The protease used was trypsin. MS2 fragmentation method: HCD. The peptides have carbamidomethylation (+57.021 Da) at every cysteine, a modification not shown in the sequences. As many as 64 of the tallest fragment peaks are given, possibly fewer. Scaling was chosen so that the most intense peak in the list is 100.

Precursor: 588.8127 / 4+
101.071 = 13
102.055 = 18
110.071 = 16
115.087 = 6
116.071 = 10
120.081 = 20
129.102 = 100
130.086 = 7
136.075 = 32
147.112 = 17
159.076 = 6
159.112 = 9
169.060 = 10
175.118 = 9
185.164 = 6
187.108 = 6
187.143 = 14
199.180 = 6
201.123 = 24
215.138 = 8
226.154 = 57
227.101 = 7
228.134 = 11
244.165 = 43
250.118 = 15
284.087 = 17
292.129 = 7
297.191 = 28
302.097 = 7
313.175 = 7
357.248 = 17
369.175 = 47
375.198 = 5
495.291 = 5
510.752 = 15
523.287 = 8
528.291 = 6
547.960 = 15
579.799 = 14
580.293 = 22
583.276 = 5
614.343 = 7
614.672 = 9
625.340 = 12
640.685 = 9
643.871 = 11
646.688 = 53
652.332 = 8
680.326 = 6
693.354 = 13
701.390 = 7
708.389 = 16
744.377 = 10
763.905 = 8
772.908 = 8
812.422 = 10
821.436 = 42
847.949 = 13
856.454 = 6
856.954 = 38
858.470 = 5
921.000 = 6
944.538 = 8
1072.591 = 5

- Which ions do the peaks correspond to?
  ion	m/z
y(1)	147.112
y(2)	244.165
y(3)	357.248
y(8)	944.538
y(9)	1072.591
y(11) 2+	643.871
y(12) 2+	708.389
y(13) 2+	772.908
y(14) 2+	821.436
y(14) 3+	547.960
y(15) 2+	856.954
y(16) 2+	921.000
y(16) 3+	614.343
y(17) 3+	646.688
b(3)	302.097
y(1)-H2O	129.102
y(1)-NH3	130.086
y(2)-H2O	226.154
y(9)-NH3 2+	528.291
y(13)-H2O 2+	763.905
y(15)-H2O 2+	847.949
b(2)-H2O	169.060
b(3)-H2O	284.087
b(7)-H2O	693.354
a(1)	102.055
a(2)	159.076
int(PKA)	297.191
int(PKAPE)	523.287
int(PKAPEE)	652.332
Imm-Q	101.071
y(16) 3+ isotope	614.672

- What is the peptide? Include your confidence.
  EGDIPKAPEETIQSKKEDLPK
ID confidence: 99%

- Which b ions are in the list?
  b3.

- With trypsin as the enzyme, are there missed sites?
  Total missed: 3 (after K6, K15 and K16).

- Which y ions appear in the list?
  y1, y2, y3, y8, y9, y11, y12, y13, y14, y15, y16 and y17.